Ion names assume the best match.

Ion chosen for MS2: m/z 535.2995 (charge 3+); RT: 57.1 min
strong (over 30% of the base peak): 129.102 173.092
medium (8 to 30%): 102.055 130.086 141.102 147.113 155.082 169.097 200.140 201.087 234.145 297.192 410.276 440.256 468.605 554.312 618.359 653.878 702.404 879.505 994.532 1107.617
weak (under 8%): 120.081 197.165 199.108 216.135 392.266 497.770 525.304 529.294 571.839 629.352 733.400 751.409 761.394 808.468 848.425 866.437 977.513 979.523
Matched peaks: y1 147.11, y2 234.15, y7 808.47, y8 879.51, y8++ 440.26, y9 994.53, y9++ 497.77, y10 1107.62, y10++ 554.31, y11++ 618.36, y12++ 653.88, y13++ 702.40, y13+++ 468.61, b2 201.09, y1-H2O 129.10, y1-NH3 130.09, y2-H2O 216.14, y9-NH3 977.51, a2 173.09, p-H2O+++ 529.29, internal PA-CO 141.10, internal PA 169.10, internal AK 200.14, internal PAK 297.19, internal PAKI 410.28, internal PAKID 525.30, Imm-E 102.06, Imm-F 120.08
Proposed peptides:
1. AEPAKIDAFRASLSK	0.99
Mods: none
Bonds covered: 9 of 14
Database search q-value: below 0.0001
Measured neutral mass: 1602.877 Da

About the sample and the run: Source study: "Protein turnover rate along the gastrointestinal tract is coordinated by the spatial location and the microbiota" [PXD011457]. Species sampled: Mus musculus. Conditions of this sample: fraction: SAX fraction pH 11. Digestion enzyme: trypsin. Fragment ions were generated by HCD.